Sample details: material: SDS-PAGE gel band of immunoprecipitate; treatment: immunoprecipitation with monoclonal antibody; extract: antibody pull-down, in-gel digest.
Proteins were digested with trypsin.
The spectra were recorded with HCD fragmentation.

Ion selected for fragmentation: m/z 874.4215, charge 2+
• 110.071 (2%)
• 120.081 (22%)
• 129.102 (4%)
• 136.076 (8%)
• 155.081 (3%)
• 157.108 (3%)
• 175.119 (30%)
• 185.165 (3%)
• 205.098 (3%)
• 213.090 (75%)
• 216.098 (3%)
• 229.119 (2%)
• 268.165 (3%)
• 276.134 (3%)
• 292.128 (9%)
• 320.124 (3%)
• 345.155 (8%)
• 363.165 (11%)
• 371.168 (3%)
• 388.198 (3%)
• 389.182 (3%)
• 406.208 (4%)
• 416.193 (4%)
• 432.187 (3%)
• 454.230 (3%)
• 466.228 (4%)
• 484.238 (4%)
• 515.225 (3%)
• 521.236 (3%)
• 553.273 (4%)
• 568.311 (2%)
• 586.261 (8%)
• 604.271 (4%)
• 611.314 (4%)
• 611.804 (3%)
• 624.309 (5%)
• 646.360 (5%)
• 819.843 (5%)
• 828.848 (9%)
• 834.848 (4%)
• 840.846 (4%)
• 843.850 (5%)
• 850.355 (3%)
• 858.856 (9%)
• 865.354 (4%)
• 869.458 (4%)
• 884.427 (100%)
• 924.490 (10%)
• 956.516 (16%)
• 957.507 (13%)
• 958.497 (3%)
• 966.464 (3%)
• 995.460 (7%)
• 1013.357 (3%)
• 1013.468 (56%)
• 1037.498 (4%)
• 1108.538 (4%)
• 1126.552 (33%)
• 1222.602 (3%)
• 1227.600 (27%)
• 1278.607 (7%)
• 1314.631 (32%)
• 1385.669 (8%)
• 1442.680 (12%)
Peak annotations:
y1+ 175.119
y5+ 624.309
y10+ 1126.552
y11+ 1227.600
y13+ 1385.669
y14+ 1442.680
b4+ 363.165
b6+ 521.236
b10+ 966.464
y1-H2O+ 157.108
y10-H2O+ 1108.538
b4-H2O+ 345.155
b7-H2O+ 604.271
internal GGT 216.098
imm(F) 120.081
imm(Y) 136.076
Call: TGFGGTTSRTSATQYGR [0.90]
PTMs: none | Mass error: -0.0 ppm | Residues the ladder does not order: T1-F3, G5-T6, S8-T10, S11-A12, T13-G16